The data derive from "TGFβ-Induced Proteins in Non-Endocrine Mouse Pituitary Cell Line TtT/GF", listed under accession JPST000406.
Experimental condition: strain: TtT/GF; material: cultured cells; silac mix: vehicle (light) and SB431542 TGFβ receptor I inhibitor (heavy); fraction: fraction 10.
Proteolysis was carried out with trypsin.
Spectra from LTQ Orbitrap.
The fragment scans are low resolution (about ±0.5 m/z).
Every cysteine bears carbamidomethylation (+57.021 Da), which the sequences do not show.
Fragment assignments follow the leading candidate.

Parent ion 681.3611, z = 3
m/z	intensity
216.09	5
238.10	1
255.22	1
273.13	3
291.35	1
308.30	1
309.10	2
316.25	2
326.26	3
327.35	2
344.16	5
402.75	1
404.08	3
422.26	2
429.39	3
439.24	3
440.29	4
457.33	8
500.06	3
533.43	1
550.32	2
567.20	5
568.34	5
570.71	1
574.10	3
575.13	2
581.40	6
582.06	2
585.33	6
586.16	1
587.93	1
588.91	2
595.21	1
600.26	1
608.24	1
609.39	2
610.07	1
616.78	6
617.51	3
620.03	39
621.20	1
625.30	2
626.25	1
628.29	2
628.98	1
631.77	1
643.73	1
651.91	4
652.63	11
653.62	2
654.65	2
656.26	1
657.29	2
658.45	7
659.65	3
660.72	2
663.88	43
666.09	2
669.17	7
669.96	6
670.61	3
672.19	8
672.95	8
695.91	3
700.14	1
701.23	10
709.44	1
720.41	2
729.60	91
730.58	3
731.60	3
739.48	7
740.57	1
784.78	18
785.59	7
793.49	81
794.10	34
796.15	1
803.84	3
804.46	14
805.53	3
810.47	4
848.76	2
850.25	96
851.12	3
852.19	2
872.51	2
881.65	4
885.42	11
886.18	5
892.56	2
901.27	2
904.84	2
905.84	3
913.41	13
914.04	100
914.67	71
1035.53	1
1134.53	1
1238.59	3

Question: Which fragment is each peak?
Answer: 216.09 = b(2) | 273.13 = b(3) | 316.25 = a(4) | 326.26 = b(4)-H2O | 344.16 = b(4) | 440.29 = b(5)-NH3 | 457.33 = b(5) | 500.06 = b(10)++ | 585.33 = b(6) | 586.16 = b(6) M+1 | 620.03 = y(12)++ | 652.63 = b(13)++ or y(19)+++ | 695.91 = b(14)++ | 701.23 = y(13)++ | 729.60 = y(14)++ | 731.60 = b(15)++ | 739.48 = y(7) | 740.57 = y(7) M+1 | 784.78 = y(15)-H2O++ | 793.49 = y(15)++ | 804.46 = b(8) | 805.53 = b(8) M+1 | 810.47 = y(8) | 850.25 = y(16)++ | 881.65 = y(9) | 885.42 = y(17)++ | 914.04 = y(18)++

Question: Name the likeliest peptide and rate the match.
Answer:
1. SQGAIQGR[+6.0201]PPYAASAEEVAK[+6.0201] (very high, 99%)